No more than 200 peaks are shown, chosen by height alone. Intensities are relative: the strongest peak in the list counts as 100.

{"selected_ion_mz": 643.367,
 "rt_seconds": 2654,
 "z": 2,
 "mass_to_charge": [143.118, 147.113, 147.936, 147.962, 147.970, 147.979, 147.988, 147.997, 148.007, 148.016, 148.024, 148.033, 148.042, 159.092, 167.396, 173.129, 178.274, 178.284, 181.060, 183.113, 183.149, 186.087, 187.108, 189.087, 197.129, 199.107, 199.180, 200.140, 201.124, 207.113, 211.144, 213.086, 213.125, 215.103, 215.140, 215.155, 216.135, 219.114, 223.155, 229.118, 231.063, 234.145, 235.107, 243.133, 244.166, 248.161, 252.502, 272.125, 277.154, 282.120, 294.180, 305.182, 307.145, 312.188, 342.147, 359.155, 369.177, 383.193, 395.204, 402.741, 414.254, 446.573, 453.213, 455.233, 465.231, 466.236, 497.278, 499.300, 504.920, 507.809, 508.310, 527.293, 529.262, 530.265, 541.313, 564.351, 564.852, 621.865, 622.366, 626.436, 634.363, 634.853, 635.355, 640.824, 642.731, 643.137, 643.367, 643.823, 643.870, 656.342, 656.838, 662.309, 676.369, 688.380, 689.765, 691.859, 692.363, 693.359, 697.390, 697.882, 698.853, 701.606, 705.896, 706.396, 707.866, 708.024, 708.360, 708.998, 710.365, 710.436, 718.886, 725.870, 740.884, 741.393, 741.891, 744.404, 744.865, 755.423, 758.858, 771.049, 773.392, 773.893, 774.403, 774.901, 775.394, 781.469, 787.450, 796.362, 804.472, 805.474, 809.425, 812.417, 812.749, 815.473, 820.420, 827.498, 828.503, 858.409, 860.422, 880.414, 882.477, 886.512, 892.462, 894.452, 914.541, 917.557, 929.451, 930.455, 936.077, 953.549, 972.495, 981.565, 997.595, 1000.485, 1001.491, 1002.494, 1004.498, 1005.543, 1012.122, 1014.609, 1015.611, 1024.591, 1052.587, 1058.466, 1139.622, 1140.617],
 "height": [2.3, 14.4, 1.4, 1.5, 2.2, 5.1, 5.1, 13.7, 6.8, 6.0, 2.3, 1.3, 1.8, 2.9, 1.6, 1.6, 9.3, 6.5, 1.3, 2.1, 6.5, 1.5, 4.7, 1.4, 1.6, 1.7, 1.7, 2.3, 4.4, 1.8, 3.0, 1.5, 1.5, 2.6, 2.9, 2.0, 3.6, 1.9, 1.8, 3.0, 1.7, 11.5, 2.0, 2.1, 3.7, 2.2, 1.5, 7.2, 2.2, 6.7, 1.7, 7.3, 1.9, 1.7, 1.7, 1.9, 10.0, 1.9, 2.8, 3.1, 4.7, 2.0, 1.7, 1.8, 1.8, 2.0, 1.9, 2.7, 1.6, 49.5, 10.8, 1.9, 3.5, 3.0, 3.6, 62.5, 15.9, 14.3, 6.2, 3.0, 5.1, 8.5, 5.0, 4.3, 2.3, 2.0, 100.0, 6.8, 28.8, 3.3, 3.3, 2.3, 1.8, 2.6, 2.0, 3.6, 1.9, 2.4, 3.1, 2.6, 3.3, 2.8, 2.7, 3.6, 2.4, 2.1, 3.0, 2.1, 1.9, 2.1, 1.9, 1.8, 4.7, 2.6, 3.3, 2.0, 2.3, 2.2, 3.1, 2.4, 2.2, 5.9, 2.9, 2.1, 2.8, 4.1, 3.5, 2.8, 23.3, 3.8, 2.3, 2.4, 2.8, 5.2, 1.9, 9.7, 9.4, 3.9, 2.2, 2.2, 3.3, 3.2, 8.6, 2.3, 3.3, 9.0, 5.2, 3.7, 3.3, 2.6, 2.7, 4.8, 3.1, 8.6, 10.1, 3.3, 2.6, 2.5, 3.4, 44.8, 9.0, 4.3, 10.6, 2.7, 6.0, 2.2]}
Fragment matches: 147.113 -> y1 +K, 234.145 -> y2 +S, 305.182 -> y3 +A, 804.472 -> y7, 402.741 -> y7++, 917.557 -> y8 +L, 1014.609 -> y9 +P, 507.809 -> y9++, 564.351 -> y10++ +L, 272.125 -> b2 +(carb)-DL, 369.177 -> b3 +P, 882.477 -> b7, 1052.587 -> b9 +VA, 1139.622 -> b10 +S, 216.135 -> y2-H2O, 787.450 -> y7-NH3, 499.300 -> y9-NH3++, 1024.591 -> a9, 634.363 -> prec-H2O++, 634.853 -> prec-NH3++, 643.367 -> prec++, 183.149 -> internal-LP-CO, 211.144 -> internal-LP, 710.436 -> internal-PLPRFV, 508.310 -> y9++ isotope, 564.852 -> y10++ isotope, 635.355 -> prec-NH3++ isotope, 643.870 -> prec++ isotope, 805.474 -> y7 isotope, 1015.611 -> y9 isotope, 1140.617 -> b10 isotope
Plausible peptides:
#1 (carb)-DLPLPRFVASK	fairly high, 85%
Modifications: carbamylation on the N-terminus
Formula: C59H96N16O16
Calculated mass: 1284.7190 Da
Intensity explained: 52%
Order taken from the database: P5-F7

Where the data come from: Organisms in this study: Homo sapiens and Mus musculus. Experimental condition: genotype: JMJD5 wild type. The peptides result from digestion with trypsin. Fragment spectra were generated by HCD and measured on Orbitrap Fusion Lumos.